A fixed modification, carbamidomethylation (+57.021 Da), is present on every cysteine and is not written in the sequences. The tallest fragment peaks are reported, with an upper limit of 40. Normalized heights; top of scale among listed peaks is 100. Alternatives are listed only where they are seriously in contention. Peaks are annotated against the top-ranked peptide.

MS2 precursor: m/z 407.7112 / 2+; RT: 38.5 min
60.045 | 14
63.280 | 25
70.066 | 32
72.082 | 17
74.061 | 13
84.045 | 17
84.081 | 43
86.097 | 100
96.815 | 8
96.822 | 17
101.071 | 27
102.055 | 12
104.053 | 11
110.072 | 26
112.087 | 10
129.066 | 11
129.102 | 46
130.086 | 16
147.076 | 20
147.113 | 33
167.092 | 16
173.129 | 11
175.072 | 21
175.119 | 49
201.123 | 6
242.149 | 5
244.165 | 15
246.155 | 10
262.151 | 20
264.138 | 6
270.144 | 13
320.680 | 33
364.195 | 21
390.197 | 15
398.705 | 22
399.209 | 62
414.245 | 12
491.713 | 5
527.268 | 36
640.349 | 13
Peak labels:
* 175.119 = y1
* 262.151 = y2
* 399.209 = y3
* 527.268 = y4
* 264.138 = y4++
* 640.349 = y5
* 320.680 = y5++
* 364.195 = y6++
* 175.072 = b2
* 270.144 = b3-H2O
* 60.045 = a1
* 147.076 = a2
* 398.705 = p-H2O++
* 173.129 = int(SL-CO)
* 201.123 = int(SL)
* 242.149 = int(LQ)
* 84.045 = imm(Q-NH3)
* 86.097 = imm(L/I)
* 101.071 = imm(Q)
* 110.072 = imm(H)
* 112.087 = imm(R-NH3)
Candidate peptides: {"SSLQHSR": "confident, 99%"}
Mods: none
Calculated monoisotopic mass: 813.4093 Da
Intensity explained: 60%
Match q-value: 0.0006
Measured neutral mass: 813.408 Da
Order taken from the database: none

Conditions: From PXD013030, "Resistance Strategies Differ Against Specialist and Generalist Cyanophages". Experimental condition: organism: Synechococcus; treatment: uninfected. Enzyme: trypsin. Run on Q Exactive, fragmented with HCD.